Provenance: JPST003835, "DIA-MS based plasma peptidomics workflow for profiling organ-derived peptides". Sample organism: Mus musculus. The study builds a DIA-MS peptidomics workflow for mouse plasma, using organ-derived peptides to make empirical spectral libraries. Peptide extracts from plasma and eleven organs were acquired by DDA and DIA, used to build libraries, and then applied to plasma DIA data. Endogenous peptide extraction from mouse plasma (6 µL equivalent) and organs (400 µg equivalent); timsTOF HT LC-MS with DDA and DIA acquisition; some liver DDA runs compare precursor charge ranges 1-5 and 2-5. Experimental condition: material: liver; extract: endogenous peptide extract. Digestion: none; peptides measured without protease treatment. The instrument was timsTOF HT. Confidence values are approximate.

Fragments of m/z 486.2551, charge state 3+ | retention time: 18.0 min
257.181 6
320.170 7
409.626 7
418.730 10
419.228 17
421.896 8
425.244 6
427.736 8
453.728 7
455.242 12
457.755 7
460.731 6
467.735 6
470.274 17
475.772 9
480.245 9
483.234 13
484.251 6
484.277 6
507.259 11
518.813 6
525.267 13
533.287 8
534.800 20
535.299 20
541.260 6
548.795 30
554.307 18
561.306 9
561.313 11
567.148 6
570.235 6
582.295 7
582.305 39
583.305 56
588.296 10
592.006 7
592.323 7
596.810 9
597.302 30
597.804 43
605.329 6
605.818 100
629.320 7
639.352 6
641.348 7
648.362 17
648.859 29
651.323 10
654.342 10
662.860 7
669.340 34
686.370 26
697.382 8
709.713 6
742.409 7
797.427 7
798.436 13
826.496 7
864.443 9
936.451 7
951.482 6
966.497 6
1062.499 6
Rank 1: RYYVSKGLENID (confidence 0.99)
PTMs: none
Elemental formula: C65H101N17O21
Theoretical neutral mass: 1455.7358 Da
Error: +5.3 ppm
Share of listed intensity explained: 45%
Source protein: NADH dehydrogenase [ubiquinone] 1 alpha subcomplex subunit 1 (Ndufa1, O35683)
Observed mass: 1455.743 Da
Order taken from the database: R1-Y2, I11-D12
Peak labels: b10^2 = 605.818; b10-NH3^2 13C = 597.804; b4 = 582.305; b5 = 669.340; b9^2 = 548.795; b10-NH3^2 = 597.302; a4 = 554.307; b3 = 483.234; a3 = 455.242; b7-H2O^2 = 418.730; b5-H2O = 651.323; b10-H2O^2 = 596.810; p-H2O^3 = 480.245; b7^2 = 427.736; b6 = 797.427; b2 = 320.170; a5 = 641.348; b8^2 = 484.277